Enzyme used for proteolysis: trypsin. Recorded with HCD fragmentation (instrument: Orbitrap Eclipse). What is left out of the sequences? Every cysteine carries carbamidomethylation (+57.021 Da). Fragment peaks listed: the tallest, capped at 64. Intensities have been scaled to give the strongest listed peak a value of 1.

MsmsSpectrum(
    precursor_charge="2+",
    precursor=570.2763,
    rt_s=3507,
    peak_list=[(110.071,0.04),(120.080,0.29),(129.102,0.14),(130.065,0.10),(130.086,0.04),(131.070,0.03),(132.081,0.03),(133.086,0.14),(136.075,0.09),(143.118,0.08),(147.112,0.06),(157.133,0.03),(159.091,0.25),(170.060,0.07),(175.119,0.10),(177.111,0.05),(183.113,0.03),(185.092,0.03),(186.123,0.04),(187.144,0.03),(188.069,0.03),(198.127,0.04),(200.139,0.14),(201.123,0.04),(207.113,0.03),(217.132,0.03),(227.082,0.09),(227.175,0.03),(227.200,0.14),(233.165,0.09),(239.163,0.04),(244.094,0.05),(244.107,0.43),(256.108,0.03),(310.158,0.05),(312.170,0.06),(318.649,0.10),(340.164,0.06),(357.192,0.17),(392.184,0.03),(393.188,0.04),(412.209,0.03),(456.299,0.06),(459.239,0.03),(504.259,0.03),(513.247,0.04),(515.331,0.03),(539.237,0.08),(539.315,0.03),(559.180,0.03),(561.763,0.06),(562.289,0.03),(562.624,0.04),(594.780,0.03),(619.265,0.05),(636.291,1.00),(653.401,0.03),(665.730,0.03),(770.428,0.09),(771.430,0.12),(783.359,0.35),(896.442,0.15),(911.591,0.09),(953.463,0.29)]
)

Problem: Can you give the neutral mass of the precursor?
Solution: The m/z less the proton mass (1.00728), all multiplied by 2, is 1138.538 Da.

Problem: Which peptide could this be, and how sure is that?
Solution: WGLFPGFCR (99%)

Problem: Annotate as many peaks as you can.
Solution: 120.080 [immonium F], 159.091 [immonium W], 175.119 [y1], 244.107 [b2], 318.649 [y5++], 357.192 [b3], 392.184 [y6++], 504.259 [b4], 539.237 [y4], 561.763 [parent-NH3++], 619.265 [y5-NH3], 636.291 [y5], 783.359 [y6], 896.442 [y7], 953.463 [y8]

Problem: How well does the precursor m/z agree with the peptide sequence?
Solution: Since the calculated m/z is 570.2764, the error works out to -0.2 ppm.

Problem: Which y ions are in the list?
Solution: y1, y4, y5, y6, y7 and y8.

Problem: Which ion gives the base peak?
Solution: Ion y5 is the peak at m/z 636.291: the last 5 residues (PGFCR), charge 1+.